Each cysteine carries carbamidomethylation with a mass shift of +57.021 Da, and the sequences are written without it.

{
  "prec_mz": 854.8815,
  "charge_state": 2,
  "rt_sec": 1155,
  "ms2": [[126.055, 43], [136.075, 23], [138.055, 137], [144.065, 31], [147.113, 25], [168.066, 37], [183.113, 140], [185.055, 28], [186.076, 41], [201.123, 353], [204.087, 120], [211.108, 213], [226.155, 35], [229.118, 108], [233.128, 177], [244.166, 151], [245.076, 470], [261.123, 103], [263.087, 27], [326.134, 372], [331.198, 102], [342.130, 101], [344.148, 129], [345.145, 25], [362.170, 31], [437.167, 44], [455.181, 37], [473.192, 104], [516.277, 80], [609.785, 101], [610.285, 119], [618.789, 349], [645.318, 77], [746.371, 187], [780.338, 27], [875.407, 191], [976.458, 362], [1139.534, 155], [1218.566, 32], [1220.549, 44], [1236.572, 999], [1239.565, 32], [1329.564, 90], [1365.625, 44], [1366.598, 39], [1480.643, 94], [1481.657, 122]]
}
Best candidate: EVDEPYTETENASPK
Certainty: 99%
Modified residues: none; Bond coverage: 12 of 14; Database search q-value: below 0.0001; Protein: Flavin-containing monooxygenase (NEZAVI_LOCUS5533, A0A9P0H417); Residues: 558-572; Stretches of unproven order: E1-V2, N11-A12
Ions assigned: 136.075 -> imm Y; 147.113 -> y1; 201.123 -> a2; 211.108 -> b2-H2O; 226.155 -> y2-H2O; 229.118 -> b2; 233.128 -> PY-CO internal; 244.166 -> y2; 245.076 -> DE internal; 261.123 -> PY internal; 326.134 -> b3-H2O; 331.198 -> y3; 342.130 -> DEP internal; 344.148 -> b3; 362.170 -> PYT internal; 455.181 -> b4-H2O; 473.192 -> b4; 516.277 -> y5; 609.785 -> y11-H2O^2; 610.285 -> y11-NH3^2; 618.789 -> y11^2; 645.318 -> y6; 746.371 -> y7; 875.407 -> y8; 976.458 -> y9; 1139.534 -> y10; 1218.566 -> y11-H2O; 1236.572 -> y11; 1365.625 -> y12; 1480.643 -> y13; 1481.657 -> y13 isotope

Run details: Sample species: Nezara viridula. The sample: material: salivary glands; sex and stage: mature female; extract: soluble protein extract, trypsin digest. Enzymatic digestion was performed using trypsin. Mass spectrometer: Q Exactive Plus.